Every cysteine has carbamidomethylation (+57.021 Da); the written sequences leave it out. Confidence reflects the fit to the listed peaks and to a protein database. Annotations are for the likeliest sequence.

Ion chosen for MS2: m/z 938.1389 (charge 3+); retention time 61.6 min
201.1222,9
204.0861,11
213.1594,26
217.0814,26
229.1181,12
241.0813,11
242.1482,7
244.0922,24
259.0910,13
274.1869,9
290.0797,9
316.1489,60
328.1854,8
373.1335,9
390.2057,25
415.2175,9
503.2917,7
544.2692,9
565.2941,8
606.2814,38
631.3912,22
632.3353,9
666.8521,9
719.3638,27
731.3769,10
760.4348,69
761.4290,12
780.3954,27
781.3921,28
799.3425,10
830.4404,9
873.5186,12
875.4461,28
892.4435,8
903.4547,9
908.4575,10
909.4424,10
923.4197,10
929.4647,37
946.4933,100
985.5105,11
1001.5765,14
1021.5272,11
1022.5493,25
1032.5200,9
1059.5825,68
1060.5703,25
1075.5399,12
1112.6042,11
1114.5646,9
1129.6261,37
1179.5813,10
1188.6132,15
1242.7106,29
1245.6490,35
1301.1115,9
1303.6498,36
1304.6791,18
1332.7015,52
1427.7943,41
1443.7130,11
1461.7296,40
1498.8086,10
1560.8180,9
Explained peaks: {"274.1869": "y2", "631.3912": "y5", "760.4348": "y6", "873.5186": "y7", "1001.5765": "y8", "1129.6261": "y9", "1242.7106": "y10", "1427.7943": "y12", "1498.8086": "y13", "985.5105": "y17^2", "1114.5646": "y19^2", "213.1594": "b2", "328.1854": "b3", "1112.6042": "y9-17", "373.1335": "int(DQE)"}
Candidate sequences:
1. VIDQEEELDDQAGQIQQLEQTKVR	confident, 99%
Mods: none
Formula: C117H194N34O46
Monoisotopic mass: 2811.3886 Da
Precursor mass error: +2.2 ppm
Cleavages seen: 13 of 23
Neutral mass: 2811.395 Da

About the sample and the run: The analysed material came from Dreissena polymorpha. Protease for the digest: trypsin. What were the spectra measured on? Q Exactive HF.